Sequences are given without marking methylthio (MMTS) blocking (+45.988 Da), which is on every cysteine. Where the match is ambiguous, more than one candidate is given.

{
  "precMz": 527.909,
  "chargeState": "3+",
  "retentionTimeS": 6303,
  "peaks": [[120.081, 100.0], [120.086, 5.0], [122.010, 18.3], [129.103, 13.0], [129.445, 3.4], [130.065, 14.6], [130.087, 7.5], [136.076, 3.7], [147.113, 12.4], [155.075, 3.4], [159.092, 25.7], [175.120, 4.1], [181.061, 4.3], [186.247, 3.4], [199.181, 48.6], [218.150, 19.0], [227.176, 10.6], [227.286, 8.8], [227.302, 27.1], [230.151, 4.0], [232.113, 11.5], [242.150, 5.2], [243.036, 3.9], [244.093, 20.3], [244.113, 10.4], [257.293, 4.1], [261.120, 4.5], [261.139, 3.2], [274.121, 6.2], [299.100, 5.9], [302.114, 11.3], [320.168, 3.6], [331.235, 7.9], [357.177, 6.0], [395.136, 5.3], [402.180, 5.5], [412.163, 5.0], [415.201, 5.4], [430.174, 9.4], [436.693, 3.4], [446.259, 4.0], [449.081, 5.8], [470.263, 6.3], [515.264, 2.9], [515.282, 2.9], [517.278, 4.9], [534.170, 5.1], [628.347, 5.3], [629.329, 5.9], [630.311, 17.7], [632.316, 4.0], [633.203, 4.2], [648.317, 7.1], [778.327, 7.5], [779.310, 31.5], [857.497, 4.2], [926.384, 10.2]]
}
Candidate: LIQDWFCN(-17.03)SDIAK
ID confidence: 75%
Close rivals: n/a
Neutral mass: 1580.705 Da
Peak identities:
  120.08 Imm-F
  199.18 a(2)
  779.31 y(7)
  159.09 Imm-W
  244.09 int(QD)
  218.15 y(2)
  630.31 y(6)
  129.10 y(1)-H2O
  147.11 y(1)
  302.11 int(DW)
  227.18 b(2)
  926.38 y(8)
  430.17 int(QDW)
  331.24 y(3)
  130.09 y(1)-NH3
  470.26 b(4)
  274.12 int(DW-CO)
  357.18 int(IQD)
  449.08 int(CN(-17.03)SD)
  242.15 int(IQ)
  446.26 y(4)
  515.28 y(5)-H2O

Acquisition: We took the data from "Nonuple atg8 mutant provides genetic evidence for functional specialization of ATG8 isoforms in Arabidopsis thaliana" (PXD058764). Species sampled: Arabidopsis thaliana. Recorded for this sample: strain: Col-0; material: seedlings, 7-day-old; extract: streptavidin pull-down of biotinylated proteins, on-bead trypsin digest. For digestion, trypsin was used. The fragmentation method was HCD, and the measurements were made on Orbitrap Exploris 480.